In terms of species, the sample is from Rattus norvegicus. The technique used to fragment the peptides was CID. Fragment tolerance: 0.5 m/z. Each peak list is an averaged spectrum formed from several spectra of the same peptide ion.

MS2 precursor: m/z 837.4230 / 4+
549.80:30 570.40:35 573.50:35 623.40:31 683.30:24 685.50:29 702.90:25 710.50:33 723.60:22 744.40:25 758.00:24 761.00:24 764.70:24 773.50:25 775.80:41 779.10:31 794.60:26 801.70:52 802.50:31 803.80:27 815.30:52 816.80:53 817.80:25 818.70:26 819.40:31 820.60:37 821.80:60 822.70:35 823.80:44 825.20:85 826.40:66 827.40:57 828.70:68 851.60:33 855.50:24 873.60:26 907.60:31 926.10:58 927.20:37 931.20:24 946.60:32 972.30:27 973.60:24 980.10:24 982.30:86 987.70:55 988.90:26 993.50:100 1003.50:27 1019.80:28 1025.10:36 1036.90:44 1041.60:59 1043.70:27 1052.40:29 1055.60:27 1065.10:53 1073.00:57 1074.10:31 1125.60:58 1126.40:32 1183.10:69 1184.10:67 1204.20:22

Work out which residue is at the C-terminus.
Arginine, R.

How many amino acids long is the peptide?
Its length is 28 residues.

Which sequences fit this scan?
VRNAEIGNKDFELDVLEEAYTTEHWLVR
Match confidence: very strong, 99%

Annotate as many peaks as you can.
570.40 is b5 | 573.50 is y4 | 683.30 is b6 | 702.90 is y11 2+ | 710.50 is y5 | 801.70 is b14 2+ | 873.60 is y14 2+ | 907.60 is b16 2+ | 931.20 is y15 2+ | 972.30 is b17 2+ | 987.70 is y16 2+ or b25 3+ | 993.50 is y25 3+ | 1036.90 is b18 2+ | 1041.60 is y8 | 1125.60 is y18 2+ | 1183.10 is y19 2+ | 1204.20 is b21 2+

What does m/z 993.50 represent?
Peak m/z 993.50 -> y25 3+: the last 25 residues (AEIGNKDFELDVLEEAYTTEHWLVR), charge 3+.